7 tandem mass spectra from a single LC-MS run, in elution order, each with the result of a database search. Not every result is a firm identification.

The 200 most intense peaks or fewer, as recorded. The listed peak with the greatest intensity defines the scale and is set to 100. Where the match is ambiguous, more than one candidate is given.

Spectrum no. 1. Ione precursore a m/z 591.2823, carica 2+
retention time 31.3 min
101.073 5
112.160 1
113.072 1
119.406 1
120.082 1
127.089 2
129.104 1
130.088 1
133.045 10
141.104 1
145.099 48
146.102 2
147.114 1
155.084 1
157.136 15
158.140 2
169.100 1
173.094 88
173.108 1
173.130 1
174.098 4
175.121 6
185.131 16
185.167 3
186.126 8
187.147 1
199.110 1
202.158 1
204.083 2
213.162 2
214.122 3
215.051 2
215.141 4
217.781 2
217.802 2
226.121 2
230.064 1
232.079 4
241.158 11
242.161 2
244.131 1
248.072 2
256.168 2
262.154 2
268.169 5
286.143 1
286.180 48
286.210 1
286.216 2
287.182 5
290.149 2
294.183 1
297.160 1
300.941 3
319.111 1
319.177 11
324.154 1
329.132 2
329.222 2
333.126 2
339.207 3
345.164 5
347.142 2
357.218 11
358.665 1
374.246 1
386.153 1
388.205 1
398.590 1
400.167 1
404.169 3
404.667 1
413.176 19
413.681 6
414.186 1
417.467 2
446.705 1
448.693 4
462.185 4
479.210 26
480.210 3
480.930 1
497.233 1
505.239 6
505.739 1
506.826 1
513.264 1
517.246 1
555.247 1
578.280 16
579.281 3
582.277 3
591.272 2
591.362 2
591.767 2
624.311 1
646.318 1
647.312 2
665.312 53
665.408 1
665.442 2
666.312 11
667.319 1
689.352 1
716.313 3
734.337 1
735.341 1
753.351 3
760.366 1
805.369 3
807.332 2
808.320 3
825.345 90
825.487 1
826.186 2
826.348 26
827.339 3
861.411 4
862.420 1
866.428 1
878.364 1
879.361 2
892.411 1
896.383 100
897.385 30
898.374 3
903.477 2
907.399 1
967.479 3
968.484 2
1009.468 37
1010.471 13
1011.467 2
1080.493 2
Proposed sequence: TALAC(cam)SVC(cam)GSR, 0.99
Modified residues: carbamidomethylation on C5 and carbamidomethylation on C8
Formula: C45H80N16O17S2
Theoretical neutral mass: 1180.5329 Da
Labelled peaks: 896.383 (y(8)), 825.345 (y(7)), 173.094 (b(2)), 665.312 (y(6)), 145.099 (a(2)), 286.180 (b(3)), 1009.468 (y(9)), 897.385 (y(8) M+1), 479.210 (y(4)), 826.348 (y(7) M+1), 413.176 (y(7)++), 578.280 (y(5)), 185.131 (int AL), 157.136 (int AL-CO), 1010.471 (y(9) M+1), 319.177 (y(3)), 357.218 (b(4)), 666.312 (y(6) M+1), 133.045 (immonium C(cam)), 505.239 (y(9)++), 175.121 (y(1)), 413.681 (y(7)++ M+1), 345.164 (int LAC(cam)), 287.182 (b(3) M+1), 268.169 (b(3)-H2O), 448.693 (y(8)++), 462.185 (y(4)-NH3), 232.079 (int AC(cam)), 174.098 (b(2) M+1), 480.210 (y(4) M+1), 404.169 (y(7)-H2O++), 808.320 (y(7)-NH3), 339.207 (b(4)-H2O), 582.277 (precursor-H2O++), 579.281 (y(5) M+1), 329.132 (int C(cam)SV-H2O), 256.168 (int ALA), 248.072 (int C(cam)S), 879.361 (y(8)-NH3), 262.154 (y(2)), 347.142 (int C(cam)SV), 146.102 (a(2) M+1), 158.140 (int AL-CO M+1), 329.222 (a(4)), 204.083 (int AC(cam)-CO), 1011.467 (y(9) M+2), 807.332 (y(7)-H2O), 517.246 (b(5)), 324.154 (y(6)-H2O++), 505.739 (y(9)++ M+1), 404.667 (y(7)-H2O++ M+1), 878.364 (y(8)-H2O), 319.111 (int AC(cam)S), 667.319 (y(6) M+2), 414.186 (y(7)++ M+2), 155.084 (b(2)-H2O), 230.064 (int C(cam)S-H2O)

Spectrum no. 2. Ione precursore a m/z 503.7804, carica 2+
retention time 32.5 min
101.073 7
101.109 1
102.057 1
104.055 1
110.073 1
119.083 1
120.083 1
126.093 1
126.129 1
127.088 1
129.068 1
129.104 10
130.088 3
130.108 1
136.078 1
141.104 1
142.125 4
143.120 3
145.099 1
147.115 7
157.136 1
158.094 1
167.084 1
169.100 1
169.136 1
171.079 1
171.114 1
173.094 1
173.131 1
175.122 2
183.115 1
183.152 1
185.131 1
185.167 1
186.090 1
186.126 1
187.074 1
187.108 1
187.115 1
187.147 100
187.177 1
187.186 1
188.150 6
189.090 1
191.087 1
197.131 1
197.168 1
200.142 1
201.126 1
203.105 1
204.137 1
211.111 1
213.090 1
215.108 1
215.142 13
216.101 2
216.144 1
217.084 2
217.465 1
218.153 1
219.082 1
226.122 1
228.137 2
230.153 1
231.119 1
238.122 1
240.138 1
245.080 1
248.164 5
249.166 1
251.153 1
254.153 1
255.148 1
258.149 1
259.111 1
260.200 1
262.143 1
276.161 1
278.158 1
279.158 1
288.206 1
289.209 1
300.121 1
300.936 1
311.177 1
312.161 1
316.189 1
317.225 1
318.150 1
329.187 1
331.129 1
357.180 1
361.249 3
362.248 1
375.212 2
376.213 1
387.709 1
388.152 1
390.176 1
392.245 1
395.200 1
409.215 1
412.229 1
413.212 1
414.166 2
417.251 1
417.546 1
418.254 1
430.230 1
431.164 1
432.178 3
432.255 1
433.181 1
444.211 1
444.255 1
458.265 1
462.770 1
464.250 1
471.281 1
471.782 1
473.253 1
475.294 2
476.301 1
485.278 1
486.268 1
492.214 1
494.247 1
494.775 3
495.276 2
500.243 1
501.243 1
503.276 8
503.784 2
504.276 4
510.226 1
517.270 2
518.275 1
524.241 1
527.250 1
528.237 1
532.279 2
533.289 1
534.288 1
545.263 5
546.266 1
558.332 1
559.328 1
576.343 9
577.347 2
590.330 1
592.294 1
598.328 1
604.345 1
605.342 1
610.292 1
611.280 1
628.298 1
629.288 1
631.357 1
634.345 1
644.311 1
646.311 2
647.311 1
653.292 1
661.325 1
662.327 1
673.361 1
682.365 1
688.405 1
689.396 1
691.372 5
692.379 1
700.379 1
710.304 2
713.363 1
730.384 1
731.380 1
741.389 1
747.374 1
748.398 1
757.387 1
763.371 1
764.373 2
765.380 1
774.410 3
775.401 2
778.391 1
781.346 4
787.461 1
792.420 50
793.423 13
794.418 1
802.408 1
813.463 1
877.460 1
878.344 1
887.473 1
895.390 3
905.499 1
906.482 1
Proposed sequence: TITDTNLTK, 0.99
Modified residues: none
Formula: C42H75N11O17
Theoretical neutral mass: 1005.5342 Da
Taxon: Carnobacterium maltaromaticum
Labelled peaks: 187.147 (a(2)), 792.420 (y(7)), 215.142 (b(2)), 793.423 (y(7) M+1), 129.104 (y(1)-H2O), 576.343 (y(5)), 147.115 (y(1)), 188.150 (a(2) M+1), 691.372 (y(6)), 248.164 (y(2)), 432.178 (int TDTN), 130.088 (y(1)-NH3), 494.775 (precursor-H2O++), 774.410 (y(7)-H2O), 361.249 (y(3)), 577.347 (y(5) M+1), 775.401 (y(7)-NH3), 475.294 (y(4)), 646.311 (b(6)), 503.784 (precursor++), 495.276 (precursor-H2O++ M+1), 216.101 (int TN), 217.084 (int TD), 628.298 (b(6)-H2O), 329.187 (int TNL), 692.379 (y(6) M+1), 629.288 (b(6)-NH3), 216.144 (b(2) M+1), 230.153 (y(2)-H2O), 130.108 (y(1)-H2O M+1), 558.332 (y(5)-H2O), 905.499 (y(8)), 331.129 (int DTN), 413.212 (b(4)-H2O), 316.189 (b(3)), 458.265 (y(4)-NH3), 249.166 (y(2) M+1), 476.301 (y(4) M+1), 101.109 (immonium K), 433.181 (int TDTN M+1), 673.361 (y(6)-H2O), 387.709 (y(7)-H2O++), 647.311 (b(6) M+1), 189.090 (int TD-CO), 197.131 (b(2)-H2O), 741.389 (b(7)-H2O), 311.177 (int TNL-H2O), 444.211 (int DTNL), 444.255 (y(8)-H2O++)
Probable co-eluting peptide: INAGEDFDK (2+), giving 228.137 (b(2)), 262.143 (y(2)), 409.215 (y(3)), 524.241 (y(4)), 710.304 (y(6)), 781.346 (y(7)), 895.390 (y(8))

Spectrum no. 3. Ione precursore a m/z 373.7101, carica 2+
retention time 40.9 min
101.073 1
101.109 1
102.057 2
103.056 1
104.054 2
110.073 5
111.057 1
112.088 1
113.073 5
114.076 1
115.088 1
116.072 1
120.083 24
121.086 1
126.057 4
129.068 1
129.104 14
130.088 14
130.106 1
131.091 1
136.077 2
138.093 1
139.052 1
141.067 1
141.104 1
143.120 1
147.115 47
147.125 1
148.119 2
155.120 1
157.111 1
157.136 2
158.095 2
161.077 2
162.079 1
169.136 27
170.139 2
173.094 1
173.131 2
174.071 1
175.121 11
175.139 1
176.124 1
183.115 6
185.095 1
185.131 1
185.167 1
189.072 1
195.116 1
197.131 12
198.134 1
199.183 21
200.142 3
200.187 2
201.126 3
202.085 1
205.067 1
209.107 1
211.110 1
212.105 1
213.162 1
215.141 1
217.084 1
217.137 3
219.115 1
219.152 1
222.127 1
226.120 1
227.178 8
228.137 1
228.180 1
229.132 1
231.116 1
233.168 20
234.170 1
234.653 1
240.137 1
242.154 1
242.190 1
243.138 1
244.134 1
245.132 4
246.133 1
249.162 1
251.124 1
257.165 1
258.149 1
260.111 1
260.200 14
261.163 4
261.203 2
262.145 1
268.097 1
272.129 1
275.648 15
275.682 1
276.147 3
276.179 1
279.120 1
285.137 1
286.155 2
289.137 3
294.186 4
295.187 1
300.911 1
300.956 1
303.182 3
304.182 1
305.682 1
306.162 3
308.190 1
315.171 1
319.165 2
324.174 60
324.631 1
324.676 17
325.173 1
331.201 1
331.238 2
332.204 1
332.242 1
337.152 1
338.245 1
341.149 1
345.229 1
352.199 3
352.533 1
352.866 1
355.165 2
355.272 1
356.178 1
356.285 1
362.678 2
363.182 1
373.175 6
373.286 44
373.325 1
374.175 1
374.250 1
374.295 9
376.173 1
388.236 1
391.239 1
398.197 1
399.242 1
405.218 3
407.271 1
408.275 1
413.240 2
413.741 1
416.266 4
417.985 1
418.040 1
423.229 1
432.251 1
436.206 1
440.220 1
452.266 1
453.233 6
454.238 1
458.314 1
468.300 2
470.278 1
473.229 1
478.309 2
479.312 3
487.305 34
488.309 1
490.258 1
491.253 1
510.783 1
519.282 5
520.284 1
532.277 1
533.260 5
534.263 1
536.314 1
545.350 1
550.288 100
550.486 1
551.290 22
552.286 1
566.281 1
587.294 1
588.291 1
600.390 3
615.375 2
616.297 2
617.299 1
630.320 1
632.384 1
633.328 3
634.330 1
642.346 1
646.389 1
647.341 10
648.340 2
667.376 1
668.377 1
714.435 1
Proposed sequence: TVNIGDK, 0.70 or anything else, 0.30
Labelled peaks: 147.115 (y(1)), 130.088 (y(1)-NH3), 183.115 (b(2)-H2O), 201.126 (b(2)), 173.131 (a(2)), 148.119 (y(1) M+1), 319.165 (y(3)), 131.091 (y(1)-NH3 M+1), 244.134 (y(2)-H2O), 432.251 (y(4)), 262.145 (y(2)), 315.171 (b(3))

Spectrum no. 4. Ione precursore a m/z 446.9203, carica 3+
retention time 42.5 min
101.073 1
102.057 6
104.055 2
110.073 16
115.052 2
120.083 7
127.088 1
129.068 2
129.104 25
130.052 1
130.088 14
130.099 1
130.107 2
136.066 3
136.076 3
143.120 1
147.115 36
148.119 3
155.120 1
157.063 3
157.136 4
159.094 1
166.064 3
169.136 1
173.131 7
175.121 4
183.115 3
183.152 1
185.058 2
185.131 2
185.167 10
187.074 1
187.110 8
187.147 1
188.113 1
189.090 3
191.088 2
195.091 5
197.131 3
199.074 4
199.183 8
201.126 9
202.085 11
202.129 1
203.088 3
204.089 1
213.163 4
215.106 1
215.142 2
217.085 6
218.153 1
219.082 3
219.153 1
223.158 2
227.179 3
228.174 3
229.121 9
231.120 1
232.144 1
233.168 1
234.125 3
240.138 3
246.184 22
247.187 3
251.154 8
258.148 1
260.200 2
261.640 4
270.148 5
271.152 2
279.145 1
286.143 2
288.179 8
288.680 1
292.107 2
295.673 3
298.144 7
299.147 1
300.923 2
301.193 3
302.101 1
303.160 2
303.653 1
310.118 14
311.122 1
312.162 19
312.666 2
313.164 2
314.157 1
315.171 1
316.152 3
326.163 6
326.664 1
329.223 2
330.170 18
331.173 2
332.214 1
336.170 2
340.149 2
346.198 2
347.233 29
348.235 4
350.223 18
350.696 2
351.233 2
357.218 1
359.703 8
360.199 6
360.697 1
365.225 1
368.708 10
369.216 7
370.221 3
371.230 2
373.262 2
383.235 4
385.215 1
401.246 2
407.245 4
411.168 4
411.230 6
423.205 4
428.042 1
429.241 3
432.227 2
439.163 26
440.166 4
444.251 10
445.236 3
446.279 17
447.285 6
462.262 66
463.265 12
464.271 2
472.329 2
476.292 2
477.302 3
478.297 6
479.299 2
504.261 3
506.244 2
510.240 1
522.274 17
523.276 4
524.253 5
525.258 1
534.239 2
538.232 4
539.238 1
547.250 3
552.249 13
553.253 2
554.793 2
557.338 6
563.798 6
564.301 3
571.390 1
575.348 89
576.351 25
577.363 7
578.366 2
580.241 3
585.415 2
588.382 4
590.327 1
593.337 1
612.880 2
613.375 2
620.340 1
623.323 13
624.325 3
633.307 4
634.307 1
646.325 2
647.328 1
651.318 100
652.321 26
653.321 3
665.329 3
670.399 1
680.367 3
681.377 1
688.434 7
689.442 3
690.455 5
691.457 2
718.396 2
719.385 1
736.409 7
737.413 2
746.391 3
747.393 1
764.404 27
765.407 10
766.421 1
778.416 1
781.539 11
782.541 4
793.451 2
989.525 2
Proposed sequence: VIHGDEILDTVK, 0.99
Modified residues: none
Formula: C59H99N15O20
Theoretical neutral mass: 1337.7191 Da
Taxon: Carnobacterium maltaromaticum
Labelled peaks: 651.318 (b(6)), 575.348 (y(5)), 462.262 (y(4)), 147.115 (y(1)), 347.233 (y(3)), 764.404 (b(7)), 439.163 (int HGDE), 652.321 (b(6) M+1), 129.104 (y(1)-H2O), 576.351 (y(5) M+1), 246.184 (y(2)), 312.162 (int LDT-H2O), 350.223 (b(3)), 330.170 (int LDT), 522.274 (b(5)), 110.073 (immonium H), 130.088 (y(1)-NH3), 310.118 (int HGD), 623.323 (a(6)), 463.265 (y(4) M+1), 444.251 (y(4)-H2O), 185.167 (a(2)), 765.407 (b(7) M+1), 229.121 (int LD), 201.126 (int TV), 251.154 (int IH), 288.179 (y(5)++), 199.183 (int IL-CO), 298.144 (int DTV-H2O), 688.434 (y(6)), 736.409 (a(7)), 173.131 (int TV-CO), 557.338 (y(5)-H2O), 217.085 (int DT), 326.163 (b(6)++), 563.798 (y(10)++), 102.057 (immonium E), 195.091 (int HG), 633.307 (b(6)-H2O), 423.205 (int IHGD), 523.276 (b(5) M+1), 261.640 (b(5)++), 440.166 (int HGDE M+1), 213.163 (b(2)), 199.074 (int DT-H2O), 348.235 (y(3) M+1), 407.245 (b(4)), 689.442 (y(6) M+1), 445.236 (y(4)-NH3), 624.325 (a(6) M+1), 183.115 (int TV-H2O), 247.187 (y(2) M+1), 429.241 (int LDTV), 653.321 (b(6) M+2), 746.391 (b(7)-H2O), 189.090 (int DT-CO), 316.152 (int DTV), 227.179 (int IL), 564.301 (y(10)++ M+1), 228.174 (y(2)-H2O), 148.119 (y(1) M+1), 504.261 (b(5)-H2O), 313.164 (int LDT-H2O M+1), 737.413 (a(7) M+1), 989.525 (y(9)), 329.223 (y(3)-H2O), 331.173 (int LDT M+1), 554.793 (y(10)-H2O++), 223.158 (int IH-CO), 464.271 (y(4) M+2), 202.129 (int TV M+1), 620.340 (y(11)++), 326.664 (b(6)++ M+1), 288.680 (y(5)++ M+1), 634.307 (b(6)-H2O M+1), 311.122 (int HGD M+1), 332.214 (b(3)-H2O), 302.101 (int GDE), 747.393 (b(7)-H2O M+1), 299.147 (int DTV-H2O M+1)

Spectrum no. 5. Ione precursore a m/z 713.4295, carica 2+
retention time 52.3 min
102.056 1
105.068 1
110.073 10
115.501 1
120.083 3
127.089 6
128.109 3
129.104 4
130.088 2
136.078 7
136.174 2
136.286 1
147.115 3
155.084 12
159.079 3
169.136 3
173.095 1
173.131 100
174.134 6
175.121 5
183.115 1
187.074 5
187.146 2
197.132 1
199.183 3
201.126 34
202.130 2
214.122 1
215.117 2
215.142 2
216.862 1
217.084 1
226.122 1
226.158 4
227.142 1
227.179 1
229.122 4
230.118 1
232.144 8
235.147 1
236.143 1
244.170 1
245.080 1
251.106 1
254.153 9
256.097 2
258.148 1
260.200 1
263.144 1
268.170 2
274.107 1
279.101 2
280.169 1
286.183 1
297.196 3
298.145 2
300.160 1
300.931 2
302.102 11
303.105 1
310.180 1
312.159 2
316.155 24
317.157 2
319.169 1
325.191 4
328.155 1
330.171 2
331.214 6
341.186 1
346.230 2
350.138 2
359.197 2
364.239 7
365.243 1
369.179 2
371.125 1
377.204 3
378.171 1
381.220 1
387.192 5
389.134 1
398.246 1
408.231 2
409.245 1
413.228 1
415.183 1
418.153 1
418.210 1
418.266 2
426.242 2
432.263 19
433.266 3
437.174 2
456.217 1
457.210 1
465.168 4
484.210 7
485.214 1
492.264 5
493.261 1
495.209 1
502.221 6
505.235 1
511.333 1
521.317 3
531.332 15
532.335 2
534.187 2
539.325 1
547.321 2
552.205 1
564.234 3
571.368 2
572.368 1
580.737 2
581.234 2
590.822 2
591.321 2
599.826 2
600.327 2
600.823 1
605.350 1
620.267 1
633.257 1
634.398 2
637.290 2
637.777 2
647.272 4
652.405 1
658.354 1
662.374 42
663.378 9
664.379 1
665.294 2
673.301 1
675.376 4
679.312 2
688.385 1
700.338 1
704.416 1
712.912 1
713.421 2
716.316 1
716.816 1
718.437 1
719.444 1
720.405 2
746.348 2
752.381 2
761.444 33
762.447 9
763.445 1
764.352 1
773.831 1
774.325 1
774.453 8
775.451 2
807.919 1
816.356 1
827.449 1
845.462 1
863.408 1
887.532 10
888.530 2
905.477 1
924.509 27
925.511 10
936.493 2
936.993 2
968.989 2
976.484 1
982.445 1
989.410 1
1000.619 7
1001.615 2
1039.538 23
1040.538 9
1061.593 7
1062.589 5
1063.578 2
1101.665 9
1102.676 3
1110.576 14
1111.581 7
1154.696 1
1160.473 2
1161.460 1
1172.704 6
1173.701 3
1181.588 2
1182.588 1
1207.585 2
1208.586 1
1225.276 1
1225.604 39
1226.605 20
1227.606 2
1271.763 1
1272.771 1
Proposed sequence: GPVATLLVQEGTLK, 0.90
Modified residues: none
Formula: C64H112N16O20
Theoretical neutral mass: 1424.8239 Da
Taxon: Carnobacterium maltaromaticum
Labelled peaks: 155.084 (b(2)), 887.532 (y(8)), 254.153 (b(3)), 1101.665 (y(10)), 774.453 (y(7)), 1000.619 (y(9)), 1172.704 (y(11)), 127.089 (a(2)), 325.191 (b(4)), 129.104 (y(1)-H2O), 675.376 (y(6)), 226.158 (a(3)), 1102.676 (y(10) M+1), 297.196 (a(4)), 147.115 (y(1)), 521.317 (b(6)-H2O), 1173.701 (y(11) M+1), 547.321 (y(5)), 888.530 (y(8) M+1), 775.451 (y(7) M+1), 634.398 (b(7)-H2O), 408.231 (b(5)-H2O), 1001.615 (y(9) M+1), 426.242 (b(5)), 130.088 (y(1)-NH3), 236.143 (b(3)-H2O), 1271.763 (y(12)), 539.325 (b(6)), 102.056 (immonium E), 398.246 (a(5)), 658.354 (y(6)-NH3), 260.200 (y(2)), 1272.771 (y(12) M+1), 511.333 (a(6)), 1154.696 (y(11)-H2O)
Probable co-eluting peptide: SIDADYVMVTVGR (2+), giving 175.121 (y(1)), 201.126 (b(2)), 232.144 (y(2)), 316.155 (b(3)), 331.214 (y(3)), 387.192 (b(4)), 432.263 (y(4)), 502.221 (b(5)), 531.332 (y(5)), 662.374 (y(6)), 761.444 (y(7)), 764.352 (b(7)), 924.509 (y(8)), 1039.538 (y(9)), 1110.576 (y(10)), 1225.604 (y(11))

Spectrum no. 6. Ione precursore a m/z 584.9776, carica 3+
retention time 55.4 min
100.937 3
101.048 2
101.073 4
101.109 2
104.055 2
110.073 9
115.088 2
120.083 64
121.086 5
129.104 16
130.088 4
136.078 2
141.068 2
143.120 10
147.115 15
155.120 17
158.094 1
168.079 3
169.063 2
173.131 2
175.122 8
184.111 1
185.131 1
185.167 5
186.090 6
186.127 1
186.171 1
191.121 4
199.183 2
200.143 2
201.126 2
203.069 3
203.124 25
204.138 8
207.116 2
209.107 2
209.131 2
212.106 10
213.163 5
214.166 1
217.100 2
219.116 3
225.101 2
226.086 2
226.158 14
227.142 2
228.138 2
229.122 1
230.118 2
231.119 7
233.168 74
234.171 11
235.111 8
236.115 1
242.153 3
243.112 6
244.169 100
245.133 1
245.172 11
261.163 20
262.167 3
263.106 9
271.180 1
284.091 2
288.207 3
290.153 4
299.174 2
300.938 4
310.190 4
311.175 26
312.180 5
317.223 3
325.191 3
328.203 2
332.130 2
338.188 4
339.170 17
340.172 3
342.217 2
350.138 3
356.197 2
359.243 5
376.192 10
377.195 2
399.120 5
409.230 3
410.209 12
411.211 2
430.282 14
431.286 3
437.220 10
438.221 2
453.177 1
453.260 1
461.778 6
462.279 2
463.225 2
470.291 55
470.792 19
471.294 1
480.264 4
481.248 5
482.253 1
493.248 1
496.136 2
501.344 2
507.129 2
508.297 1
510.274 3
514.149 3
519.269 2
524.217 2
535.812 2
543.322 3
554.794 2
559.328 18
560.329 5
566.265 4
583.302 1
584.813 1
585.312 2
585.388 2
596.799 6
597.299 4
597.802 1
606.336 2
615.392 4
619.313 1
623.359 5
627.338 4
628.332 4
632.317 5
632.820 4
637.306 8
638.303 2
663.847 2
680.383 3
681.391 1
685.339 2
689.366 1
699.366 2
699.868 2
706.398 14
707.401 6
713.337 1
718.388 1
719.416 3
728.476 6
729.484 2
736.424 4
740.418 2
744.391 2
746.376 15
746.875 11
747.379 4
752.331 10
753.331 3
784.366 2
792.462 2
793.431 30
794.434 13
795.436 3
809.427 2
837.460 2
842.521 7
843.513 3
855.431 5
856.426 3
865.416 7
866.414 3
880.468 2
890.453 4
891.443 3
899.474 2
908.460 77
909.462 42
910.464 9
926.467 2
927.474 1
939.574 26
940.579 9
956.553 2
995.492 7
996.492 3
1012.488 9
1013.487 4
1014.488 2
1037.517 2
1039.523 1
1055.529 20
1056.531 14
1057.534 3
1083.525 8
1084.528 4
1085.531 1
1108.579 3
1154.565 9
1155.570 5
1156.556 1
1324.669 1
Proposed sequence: QGGIAAFIDAEHALDPK, 0.99
Modified residues: none
Formula: C78H121N21O25
Theoretical neutral mass: 1751.8842 Da
Taxon: Carnobacterium maltaromaticum
Labelled peaks: 244.169 (y(2)), 120.083 (immonium F), 1055.529 (b(11)-H2O), 339.170 (b(4)-NH3), 129.104 (y(1)-H2O), 147.115 (y(1)), 746.376 (b(15)-H2O++), 226.158 (y(2)-H2O), 1056.531 (b(11)-H2O M+1), 410.209 (b(5)-NH3), 245.172 (y(2) M+1), 746.875 (b(15)-H2O++ M+1), 437.220 (int HALD), 110.073 (immonium H), 995.492 (y(9)), 596.799 (b(12)-H2O++), 243.112 (b(3)), 186.090 (b(2)), 632.317 (b(13)-H2O++), 481.248 (b(6)-NH3), 121.086 (immonium F M+1), 290.153 (int AAF), 747.379 (b(15)-H2O++ M+2), 338.188 (b(4)-H2O), 130.088 (y(1)-NH3), 480.264 (b(6)-H2O), 597.299 (b(12)-H2O++ M+1), 101.073 (a(1)), 627.338 (b(7)-H2O), 632.820 (b(13)-H2O++ M+1), 628.332 (y(11)++), 1057.534 (b(11)-H2O M+2), 996.492 (y(9) M+1), 680.383 (y(6)), 242.153 (int GIA), 168.079 (b(2)-H2O), 1108.579 (y(10)), 340.172 (b(4)-NH3 M+1), 543.322 (y(5)), 299.174 (int GGIA), 411.211 (b(5)-NH3 M+1), 169.063 (b(2)-NH3), 880.468 (y(8)), 226.086 (b(3)-NH3), 438.221 (int HALD M+1), 101.109 (immonium K), 225.101 (b(3)-H2O), 328.203 (a(4)), 663.847 (y(12)++), 228.138 (int GGI), 809.427 (y(7)), 227.142 (y(2)-NH3), 699.868 (y(13)++ M+1), 554.794 (y(10)++), 699.366 (y(13)++), 740.418 (b(8)-H2O), 356.197 (b(4)), 158.094 (a(2)), 482.253 (b(6)-NH3 M+1), 597.802 (b(12)-H2O++ M+2), 453.177 (int DAEH), 681.391 (y(6) M+1)
Probable co-eluting peptide: LFDSFEAALR (2+), giving 175.122 (y(1)), 261.163 (b(2)), 288.207 (y(2)), 359.243 (y(3)), 376.192 (b(3)), 430.282 (y(4)), 463.225 (b(4)), 559.328 (y(5)), 706.398 (y(6)), 793.431 (y(7)), 908.460 (y(8))

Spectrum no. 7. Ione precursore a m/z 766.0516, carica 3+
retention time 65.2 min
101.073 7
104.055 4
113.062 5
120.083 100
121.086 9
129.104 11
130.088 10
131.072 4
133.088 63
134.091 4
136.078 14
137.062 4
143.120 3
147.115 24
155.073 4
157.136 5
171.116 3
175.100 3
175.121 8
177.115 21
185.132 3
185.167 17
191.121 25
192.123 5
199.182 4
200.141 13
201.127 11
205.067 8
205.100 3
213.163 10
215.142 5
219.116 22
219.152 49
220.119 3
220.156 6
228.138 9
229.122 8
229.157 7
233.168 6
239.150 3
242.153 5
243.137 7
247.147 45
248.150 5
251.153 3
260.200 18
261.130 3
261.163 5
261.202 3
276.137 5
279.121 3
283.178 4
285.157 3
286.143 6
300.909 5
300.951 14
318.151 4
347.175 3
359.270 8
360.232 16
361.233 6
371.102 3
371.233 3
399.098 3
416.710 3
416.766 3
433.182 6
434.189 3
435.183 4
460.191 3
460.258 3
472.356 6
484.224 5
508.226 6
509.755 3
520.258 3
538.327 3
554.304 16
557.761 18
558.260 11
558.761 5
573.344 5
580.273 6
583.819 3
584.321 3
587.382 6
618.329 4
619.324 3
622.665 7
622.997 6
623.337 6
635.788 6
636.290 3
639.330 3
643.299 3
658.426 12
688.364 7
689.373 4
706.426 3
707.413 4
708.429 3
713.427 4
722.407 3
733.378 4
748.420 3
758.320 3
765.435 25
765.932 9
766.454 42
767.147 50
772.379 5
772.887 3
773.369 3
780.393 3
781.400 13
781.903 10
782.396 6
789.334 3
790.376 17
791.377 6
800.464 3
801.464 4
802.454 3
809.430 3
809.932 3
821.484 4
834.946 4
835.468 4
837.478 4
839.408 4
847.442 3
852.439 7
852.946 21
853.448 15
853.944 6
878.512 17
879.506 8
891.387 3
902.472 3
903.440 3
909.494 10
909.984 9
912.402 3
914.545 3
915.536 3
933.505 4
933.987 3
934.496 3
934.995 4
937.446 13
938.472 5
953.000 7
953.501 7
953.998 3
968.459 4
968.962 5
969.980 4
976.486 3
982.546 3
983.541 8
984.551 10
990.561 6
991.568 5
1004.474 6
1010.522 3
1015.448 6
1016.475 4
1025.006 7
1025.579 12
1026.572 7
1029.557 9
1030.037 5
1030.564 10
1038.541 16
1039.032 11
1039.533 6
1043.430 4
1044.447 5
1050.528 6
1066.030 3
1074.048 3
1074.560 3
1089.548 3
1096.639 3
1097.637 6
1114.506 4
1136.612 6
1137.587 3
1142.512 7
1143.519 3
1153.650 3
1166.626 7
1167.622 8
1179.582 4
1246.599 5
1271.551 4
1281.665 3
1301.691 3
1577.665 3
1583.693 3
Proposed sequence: ALGFGSDDQILEIFGDNESLR, 0.90
Modified residues: none
Formula: C100H154N26O36
Theoretical neutral mass: 2295.1019 Da
Labelled peaks: 120.083 (immonium F), 790.376 (y(7)), 937.446 (y(8)), 121.086 (immonium F M+1), 175.121 (y(1)), 101.073 (immonium Q), 1004.474 (b(10)), 1050.528 (y(9)), 791.377 (y(7) M+1), 772.379 (y(7)-H2O), 1246.599 (b(12)), 242.153 (b(3)), 157.136 (a(2)), 618.329 (y(5)), 1179.582 (y(10)), 976.486 (a(10)), 891.387 (b(9)), 185.132 (b(2))

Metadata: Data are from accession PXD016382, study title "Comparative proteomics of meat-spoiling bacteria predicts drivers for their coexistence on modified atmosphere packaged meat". Experimental condition: material: bacterial cells; medium: meat simulation medium; time: exponential growth phase. The protein sample was treated with trypsin for digestion. Instrument and fragmentation method: Q Exactive HF-X, HCD.